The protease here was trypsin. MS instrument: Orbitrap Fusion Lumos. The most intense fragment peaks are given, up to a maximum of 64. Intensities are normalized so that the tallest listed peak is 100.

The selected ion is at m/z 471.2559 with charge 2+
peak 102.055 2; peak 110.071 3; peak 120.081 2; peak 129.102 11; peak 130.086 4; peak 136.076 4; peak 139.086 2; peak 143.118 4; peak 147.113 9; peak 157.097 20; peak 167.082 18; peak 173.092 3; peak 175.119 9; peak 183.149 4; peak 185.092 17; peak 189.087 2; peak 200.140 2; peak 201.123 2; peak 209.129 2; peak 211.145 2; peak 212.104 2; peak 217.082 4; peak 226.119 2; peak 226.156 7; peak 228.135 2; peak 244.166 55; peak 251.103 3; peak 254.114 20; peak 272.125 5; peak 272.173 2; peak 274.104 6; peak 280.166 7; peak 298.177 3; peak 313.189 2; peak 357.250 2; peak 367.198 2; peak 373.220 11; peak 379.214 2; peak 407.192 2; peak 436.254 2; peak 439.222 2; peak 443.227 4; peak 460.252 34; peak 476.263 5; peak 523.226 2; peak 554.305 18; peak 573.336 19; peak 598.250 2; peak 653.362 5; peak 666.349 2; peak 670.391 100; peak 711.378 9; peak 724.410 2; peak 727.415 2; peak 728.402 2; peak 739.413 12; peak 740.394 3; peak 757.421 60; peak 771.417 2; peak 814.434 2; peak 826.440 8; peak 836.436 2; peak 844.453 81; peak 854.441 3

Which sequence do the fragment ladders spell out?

The precursor ion (m/z 471.2559, charge 2+) has a neutral mass of 940.497 Da.

y ions read from the C-terminal end; the starting point is water plus a proton (19.018):
y1 175.119: +156.101 = R
y3 373.220: +198.101 = a gap that could be P + T
y4 460.252: +87.032 = S
y5 573.336: +113.084 = L/I
y6 670.391: +97.055 = P
y7 757.421: +87.030 = S
y8 844.453: +87.032 = S
From the last y ion up to MH+: 97.05 = P

b ladder, starting at 1.007 for a proton, read from the N-terminus:
b2 185.092: +184.085 = a gap that could be P + S
b3 272.125: +87.033 = S
b(n) 666.349: +394.224 = an open gap
The whole peptide (MH+ - H2O) lies 257.14 above the last b ion, matching a gap that could be E + K, or R + T

The complement of y 373.220 lies 97.06 from b 666.349: P
The complement of y 175.119 lies 101.04 from b 666.349: T

Match = PSSPLSPTR, mass (calc.) = 940.498 Da. The ladders do not distinguish L from I.

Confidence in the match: 0.99
Fragment assignments: 670.391 -> y6, 844.453 -> y8, 757.421 -> y7, 460.252 -> y4, 254.114 -> b3-18, 157.097 -> a2, 573.336 -> y5, 167.082 -> b2-18, 185.092 -> b2, 739.413 -> y7-18, 373.220 -> y3, 175.119 -> y1, 826.440 -> y8-18, 280.166 -> SPL-18 internal, 272.125 -> b3, 653.362 -> y6-17, 443.227 -> y4-17, 183.149 -> PL-28 internal, 298.177 -> SPL internal, 740.394 -> y7-17, 211.145 -> PL internal, 379.214 -> y7(2+), 201.123 -> LS internal, 666.349 -> b7